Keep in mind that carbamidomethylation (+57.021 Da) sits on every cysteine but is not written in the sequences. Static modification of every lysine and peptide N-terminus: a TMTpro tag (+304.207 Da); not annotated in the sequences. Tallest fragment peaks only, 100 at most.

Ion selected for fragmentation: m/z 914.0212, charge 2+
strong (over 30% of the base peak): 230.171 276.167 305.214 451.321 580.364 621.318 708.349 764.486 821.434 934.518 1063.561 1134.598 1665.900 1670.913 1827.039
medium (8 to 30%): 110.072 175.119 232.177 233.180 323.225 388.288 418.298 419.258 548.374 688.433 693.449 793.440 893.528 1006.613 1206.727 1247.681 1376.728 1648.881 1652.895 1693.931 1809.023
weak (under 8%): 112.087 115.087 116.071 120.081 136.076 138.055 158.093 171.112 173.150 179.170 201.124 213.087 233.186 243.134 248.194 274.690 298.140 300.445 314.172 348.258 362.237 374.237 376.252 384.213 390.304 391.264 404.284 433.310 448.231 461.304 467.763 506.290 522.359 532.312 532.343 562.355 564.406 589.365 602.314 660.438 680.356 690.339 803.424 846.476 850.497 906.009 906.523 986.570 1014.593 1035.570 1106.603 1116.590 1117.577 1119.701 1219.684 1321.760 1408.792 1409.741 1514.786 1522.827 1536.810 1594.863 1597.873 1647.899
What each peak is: y1 451.321; y2 580.364; y3 693.449; y4 764.486; y5 893.528; y6 1006.613; y7 1119.701; y8 1206.727; y9 1321.760; y10 1408.792; b1 419.258; b2 506.290; b3 621.318; b4 708.349; b5 821.434; b6 934.518; b7 1063.561; b8 1134.598; b9 1247.681; b10 1376.728; y1-H2O 433.310; y2-H2O 562.355; b4-H2O 690.339; b5-H2O 803.424; b8-H2O 1116.590; b8-NH3 1117.577; a1 391.264; a4 680.356; a5 793.440; a6 906.523; a7 1035.570; a8 1106.603; a9 1219.684; prec 1827.039; internal SI 201.124; internal LE 243.134; internal LEA 314.172; cleaved tag 305.214
Possible identities:
1) NSDSILEAIQ[Deamidated]K, probability 99%
PTMs: deamidation on Q10 | Molecular formula: C67[13C]14H137N15[15N]4O27 | Share of listed intensity explained: 57% | Bond coverage: 10 of 10 | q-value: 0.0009 | Taxon: Homo sapiens | Neutral mass: 1826.028 Da | Order not shown by the fragments: none

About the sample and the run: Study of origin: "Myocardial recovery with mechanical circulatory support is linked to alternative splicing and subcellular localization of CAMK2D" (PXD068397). Source species: Homo sapiens. Digestion of the proteins employed trypsin. Instrument used: Q Exactive HF-X. Multiply charged fragments may be listed at their singly charged m/z, since the data were charge-deconvoluted.